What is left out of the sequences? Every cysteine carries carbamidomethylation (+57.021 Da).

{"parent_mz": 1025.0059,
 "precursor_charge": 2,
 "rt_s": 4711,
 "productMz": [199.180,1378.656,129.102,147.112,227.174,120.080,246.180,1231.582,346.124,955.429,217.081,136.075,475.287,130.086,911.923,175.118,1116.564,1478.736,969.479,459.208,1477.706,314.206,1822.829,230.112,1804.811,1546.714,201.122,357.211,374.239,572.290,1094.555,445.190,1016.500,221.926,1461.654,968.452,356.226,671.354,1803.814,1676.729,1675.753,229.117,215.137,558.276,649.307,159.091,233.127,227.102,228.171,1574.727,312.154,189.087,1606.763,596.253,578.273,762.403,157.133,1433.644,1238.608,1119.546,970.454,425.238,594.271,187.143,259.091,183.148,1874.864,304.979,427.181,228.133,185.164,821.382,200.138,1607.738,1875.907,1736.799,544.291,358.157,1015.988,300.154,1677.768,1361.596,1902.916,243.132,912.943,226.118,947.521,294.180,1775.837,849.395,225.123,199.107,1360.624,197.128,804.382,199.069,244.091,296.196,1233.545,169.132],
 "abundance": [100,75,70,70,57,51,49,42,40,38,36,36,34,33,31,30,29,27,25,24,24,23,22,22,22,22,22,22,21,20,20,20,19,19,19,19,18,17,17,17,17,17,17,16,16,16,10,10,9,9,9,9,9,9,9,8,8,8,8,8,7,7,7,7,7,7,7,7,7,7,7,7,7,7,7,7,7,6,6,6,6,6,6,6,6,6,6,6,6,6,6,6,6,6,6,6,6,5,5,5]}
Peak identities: [(199.180, "a2+"), (1378.656, "y12+"), (129.102, "y1-H2O+"), (147.112, "y1+"), (227.174, "b2+"), (120.080, "immonium F"), (246.180, "y2+"), (1231.582, "y11+"), (346.124, "internal SEE"), (955.429, "b8+"), (217.081, "internal SE"), (475.287, "y4+"), (130.086, "y1-NH3+"), (911.923, "y16++"), (459.208, "internal LSEE"), (1477.706, "y13+"), (314.206, "b3+"), (1822.829, "y16+"), (230.112, "internal TQ"), (1804.811, "y16-H2O+"), (201.122, "internal LS"), (357.211, "y3-NH3+"), (374.239, "y3+"), (572.290, "b5+"), (445.190, "internal SEEV"), (1016.500, "precursor-NH3++"), (1461.654, "b13+"), (968.452, "y17++"), (356.226, "y3-H2O+"), (671.354, "b6+"), (1803.814, "b16+"), (1675.753, "b15+"), (229.117, "internal EV"), (215.137, "internal IT"), (228.171, "y2-H2O+"), (1574.727, "b14+"), (189.087, "internal SE-CO"), (1606.763, "y14+"), (1433.644, "a13+"), (425.238, "b4-H2O+"), (187.143, "internal IT-CO"), (259.091, "internal EE"), (228.133, "internal QV"), (200.138, "internal QV-CO"), (544.291, "a5+"), (358.157, "internal EEV"), (1015.988, "precursor-H2O++"), (1902.916, "b17+"), (947.521, "y9+"), (1775.837, "a16+"), (1360.624, "y12-H2O+"), (197.128, "internal IT-H2O"), (199.069, "internal SE-H2O"), (296.196, "b3-H2O+")]
Peptide call: LLSEEVFDFSSGQITQVK and a sodium ion in place of a proton (+21.982 Da), position not fixed by the fragments
Chance of being right: 0.90
Species: Mus musculus

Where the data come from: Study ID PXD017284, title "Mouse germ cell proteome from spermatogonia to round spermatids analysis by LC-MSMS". The origin of the sample is Mus musculus. Enzyme: trypsin. For these measurements the instrument was Q Exactive HF and fragmentation was done by HCD.